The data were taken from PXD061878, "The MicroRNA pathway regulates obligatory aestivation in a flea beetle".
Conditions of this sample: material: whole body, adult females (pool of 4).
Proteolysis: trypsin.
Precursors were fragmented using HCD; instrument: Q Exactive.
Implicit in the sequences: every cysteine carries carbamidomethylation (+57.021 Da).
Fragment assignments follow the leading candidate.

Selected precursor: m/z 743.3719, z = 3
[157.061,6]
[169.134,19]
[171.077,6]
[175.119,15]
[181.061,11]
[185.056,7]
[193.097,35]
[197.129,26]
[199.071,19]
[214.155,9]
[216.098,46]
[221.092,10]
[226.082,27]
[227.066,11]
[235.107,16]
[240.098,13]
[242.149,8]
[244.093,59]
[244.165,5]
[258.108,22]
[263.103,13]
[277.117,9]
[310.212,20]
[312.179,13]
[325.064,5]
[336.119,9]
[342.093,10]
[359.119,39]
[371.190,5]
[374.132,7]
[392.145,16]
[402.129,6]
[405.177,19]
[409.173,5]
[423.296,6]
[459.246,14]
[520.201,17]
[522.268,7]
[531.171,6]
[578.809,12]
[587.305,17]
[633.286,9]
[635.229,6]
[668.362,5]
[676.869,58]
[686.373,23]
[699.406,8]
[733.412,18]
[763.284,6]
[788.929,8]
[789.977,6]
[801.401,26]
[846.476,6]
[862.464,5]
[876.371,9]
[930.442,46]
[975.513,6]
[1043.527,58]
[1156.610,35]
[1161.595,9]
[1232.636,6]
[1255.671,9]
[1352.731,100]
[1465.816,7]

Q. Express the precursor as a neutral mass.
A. Using (m/z − 1.00728) × 3, the mass is 2227.094 Da.

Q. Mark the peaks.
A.
* 175.119 = y1 +R
* 312.179 = y2 +H
* 459.246 = y3 +F
* 587.305 = y4 +Q
* 686.373 = y5 +V
* 801.401 = y6 +D
* 930.442 = y7 +E
* 1043.527 = y8 +L
* 522.268 = y8²⁺
* 1156.610 = y9 +I
* 578.809 = y9²⁺
* 1255.671 = y10 +V
* 1352.731 = y11 +P
* 676.869 = y11²⁺
* 1465.816 = y12 +L
* 733.412 = y12²⁺
* 244.093 = b2 +NE
* 359.119 = b3 +D
* 635.229 = b5 +FE
* 763.284 = b6 +Q
* 876.371 = b7 +L
* 668.362 = y11-NH3²⁺
* 788.929 = y13-NH3²⁺
* 226.082 = b2-H2O
* 227.066 = b2-NH3
* 342.093 = b3-NH3
* 216.098 = a2
* 169.134 = int(PV-CO)
* 197.129 = int(PV)
* 214.155 = int(QL-CO)
* 235.107 = int(DF-CO)
* 240.098 = int(EQ-H2O)
* 242.149 = int(QL)
* 258.108 = int(EQ)
* 263.103 = int(DF)
* 277.117 = int(FE)
* 310.212 = int(LPV)
* 371.190 = int(EQL)
* 374.132 = int(EDF-H2O)
* 392.145 = int(EDF)
* 405.177 = int(FEQ)
* 423.296 = int(LPVI)
* 520.201 = int(DFEQ)

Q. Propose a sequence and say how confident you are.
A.
1) NEDFEQLPVILEDVQFHR (prob. 0.99)

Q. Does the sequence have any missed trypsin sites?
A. Zero missed sites.

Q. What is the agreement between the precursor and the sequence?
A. +1.3 ppm, based on a calculated m/z of 743.3709.

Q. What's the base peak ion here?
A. The peak at m/z 1352.731 is the ion y11, which here means the last 11 residues (PVILEDVQFHR), charge 1+.